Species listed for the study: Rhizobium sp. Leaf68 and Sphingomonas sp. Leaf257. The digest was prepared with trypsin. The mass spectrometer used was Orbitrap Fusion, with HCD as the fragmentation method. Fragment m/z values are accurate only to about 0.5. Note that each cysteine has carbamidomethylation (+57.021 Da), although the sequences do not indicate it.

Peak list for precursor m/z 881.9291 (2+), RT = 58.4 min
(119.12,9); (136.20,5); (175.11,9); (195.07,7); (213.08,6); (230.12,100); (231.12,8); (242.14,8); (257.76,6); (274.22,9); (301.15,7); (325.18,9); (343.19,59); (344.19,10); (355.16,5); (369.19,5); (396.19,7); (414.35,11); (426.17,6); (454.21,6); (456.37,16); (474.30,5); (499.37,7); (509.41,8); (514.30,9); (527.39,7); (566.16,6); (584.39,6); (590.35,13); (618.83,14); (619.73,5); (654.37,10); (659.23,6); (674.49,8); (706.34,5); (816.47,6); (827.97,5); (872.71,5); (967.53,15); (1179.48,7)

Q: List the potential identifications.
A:
1. TQILAGPDCTTMAEVR: 99%

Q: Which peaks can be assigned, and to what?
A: 175.11: y1+; 213.08: b2-NH3+; 230.12: b2+; 274.22: y2+; 325.18: b3-H2O+; 343.19: b3+; 456.37: b4+; 474.30: y4+; 499.37: a5+; 509.41: b5-H2O+; 527.39: b5+; 584.39: b6+; 590.35: y10++; 618.83: y11++; 654.37: y12++; 706.34: y6+; 967.53: y8+; 1179.48: y10+

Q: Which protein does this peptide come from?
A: chorismate mutase (HKX05_09610, A0A7Y7UT64, Sphingomonas sanguinis), residues 2 to 17 (not unique: other genes encoding it, 3).

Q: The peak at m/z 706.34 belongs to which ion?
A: It is y6+ at m/z 706.34: the last 6 residues (TMAEVR), charge 1+.

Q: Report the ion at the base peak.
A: For m/z 230.12, the assignment is b2+: the first 2 residues (TQ), charge 1+.

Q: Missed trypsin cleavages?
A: Zero.